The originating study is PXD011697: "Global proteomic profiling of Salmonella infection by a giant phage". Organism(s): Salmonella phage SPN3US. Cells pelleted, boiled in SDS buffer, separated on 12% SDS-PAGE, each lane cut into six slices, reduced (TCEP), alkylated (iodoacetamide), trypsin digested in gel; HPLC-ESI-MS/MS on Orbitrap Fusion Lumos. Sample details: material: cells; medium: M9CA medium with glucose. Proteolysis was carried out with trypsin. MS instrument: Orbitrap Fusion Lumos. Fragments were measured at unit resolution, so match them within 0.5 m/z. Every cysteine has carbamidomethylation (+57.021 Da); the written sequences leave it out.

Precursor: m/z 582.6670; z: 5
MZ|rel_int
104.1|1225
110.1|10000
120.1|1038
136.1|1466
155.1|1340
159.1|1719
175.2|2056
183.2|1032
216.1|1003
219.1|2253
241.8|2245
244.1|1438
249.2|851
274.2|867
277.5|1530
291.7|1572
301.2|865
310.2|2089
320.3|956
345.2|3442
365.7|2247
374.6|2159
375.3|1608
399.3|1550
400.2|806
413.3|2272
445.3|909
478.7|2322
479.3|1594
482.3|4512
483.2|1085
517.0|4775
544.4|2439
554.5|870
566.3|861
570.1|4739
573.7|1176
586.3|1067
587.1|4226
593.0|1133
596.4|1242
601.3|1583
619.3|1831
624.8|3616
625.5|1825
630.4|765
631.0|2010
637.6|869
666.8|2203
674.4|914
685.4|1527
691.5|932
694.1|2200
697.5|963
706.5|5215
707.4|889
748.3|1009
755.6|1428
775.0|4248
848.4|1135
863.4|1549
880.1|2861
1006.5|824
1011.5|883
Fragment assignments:
175.2	y1
274.2	y2
345.2	y3
482.3	y4
241.8	y4²⁺
619.3	y5
310.2	y5²⁺
748.3	y6
863.4	y7
596.4	y10²⁺
706.5	y12²⁺
775.0	y13²⁺
517.0	y13³⁺
880.1	y15²⁺
587.1	y15³⁺
630.4	y16³⁺
755.6	y19³⁺
445.3	b7²⁺
601.3	y5-H2O
219.1	a2
624.8	b10²⁺ or y11²⁺
104.1	imm. M
110.1	imm. H
120.1	imm. F
136.1	imm. Y
159.1	imm. W
483.2	y4 13C
Peptide: M(ox)VDFHGWMMPLHYGSQLDEHHAVR, tentative, 55% / MVDFHGWMM(ox)PLHYGSQLDEHHAVR, doubtful, 20% / MVDFHGWM(ox)MPLHYGSQLDEHHAVR, doubtful, 20%
The site of the modification is ambiguous.